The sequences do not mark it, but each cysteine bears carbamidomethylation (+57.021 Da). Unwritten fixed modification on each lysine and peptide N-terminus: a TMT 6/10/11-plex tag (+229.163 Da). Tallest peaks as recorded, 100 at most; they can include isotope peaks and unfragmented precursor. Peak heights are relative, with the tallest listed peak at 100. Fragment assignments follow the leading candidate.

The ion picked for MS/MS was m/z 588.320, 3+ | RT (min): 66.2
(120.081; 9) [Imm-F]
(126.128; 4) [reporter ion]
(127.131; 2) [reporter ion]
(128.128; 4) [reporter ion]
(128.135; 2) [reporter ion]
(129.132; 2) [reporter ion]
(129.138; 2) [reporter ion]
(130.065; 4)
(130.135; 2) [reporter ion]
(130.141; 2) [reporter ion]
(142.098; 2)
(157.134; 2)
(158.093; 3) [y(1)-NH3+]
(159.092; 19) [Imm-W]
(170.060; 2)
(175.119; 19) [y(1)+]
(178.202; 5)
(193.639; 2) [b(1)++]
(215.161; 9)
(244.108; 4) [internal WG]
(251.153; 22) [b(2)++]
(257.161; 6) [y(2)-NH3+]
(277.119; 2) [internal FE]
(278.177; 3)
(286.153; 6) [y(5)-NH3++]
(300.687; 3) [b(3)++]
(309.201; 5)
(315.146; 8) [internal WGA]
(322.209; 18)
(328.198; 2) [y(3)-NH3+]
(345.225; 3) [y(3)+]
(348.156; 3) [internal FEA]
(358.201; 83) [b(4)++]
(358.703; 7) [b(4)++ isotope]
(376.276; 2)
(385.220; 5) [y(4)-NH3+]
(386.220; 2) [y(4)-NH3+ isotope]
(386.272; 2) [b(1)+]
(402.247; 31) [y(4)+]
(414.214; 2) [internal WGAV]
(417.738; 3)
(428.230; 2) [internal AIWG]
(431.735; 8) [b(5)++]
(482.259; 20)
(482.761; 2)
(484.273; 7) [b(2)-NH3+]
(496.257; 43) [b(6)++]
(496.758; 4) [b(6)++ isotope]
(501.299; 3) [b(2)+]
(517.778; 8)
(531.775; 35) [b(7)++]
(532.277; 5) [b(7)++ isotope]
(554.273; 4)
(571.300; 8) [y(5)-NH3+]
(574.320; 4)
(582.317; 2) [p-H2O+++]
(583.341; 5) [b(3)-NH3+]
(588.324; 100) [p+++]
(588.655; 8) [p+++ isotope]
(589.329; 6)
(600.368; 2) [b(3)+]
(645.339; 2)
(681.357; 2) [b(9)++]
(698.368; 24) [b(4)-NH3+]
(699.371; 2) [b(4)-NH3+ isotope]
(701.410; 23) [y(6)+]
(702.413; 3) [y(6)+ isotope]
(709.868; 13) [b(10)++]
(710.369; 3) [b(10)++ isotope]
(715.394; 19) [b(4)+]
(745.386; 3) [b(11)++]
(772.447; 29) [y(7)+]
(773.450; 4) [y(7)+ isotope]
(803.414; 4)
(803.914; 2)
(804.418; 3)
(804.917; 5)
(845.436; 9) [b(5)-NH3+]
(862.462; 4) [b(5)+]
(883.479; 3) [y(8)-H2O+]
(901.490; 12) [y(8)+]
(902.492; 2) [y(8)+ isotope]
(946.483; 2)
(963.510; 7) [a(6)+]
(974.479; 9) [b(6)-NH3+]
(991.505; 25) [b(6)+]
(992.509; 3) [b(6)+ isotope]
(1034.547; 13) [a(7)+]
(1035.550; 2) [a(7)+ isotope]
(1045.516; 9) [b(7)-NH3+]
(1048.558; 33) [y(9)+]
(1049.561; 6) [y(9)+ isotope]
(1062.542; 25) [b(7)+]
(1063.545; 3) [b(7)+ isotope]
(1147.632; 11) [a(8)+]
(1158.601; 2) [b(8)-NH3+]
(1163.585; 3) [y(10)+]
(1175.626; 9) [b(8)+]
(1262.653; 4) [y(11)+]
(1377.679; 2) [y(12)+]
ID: RDVDFEAIWGAVR (0.99)
Calculated mass: 1761.9365 Da
Share of listed intensity explained: 87%
From protein: Uricase (Uox, P25688)
Taxon: Mus musculus
Measured neutral mass: 1761.938 Da

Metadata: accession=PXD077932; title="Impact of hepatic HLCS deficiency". The analysed material came from Mus musculus. Digested with trypsin. Acquisition details: instrument Orbitrap Fusion Lumos, fragmentation HCD.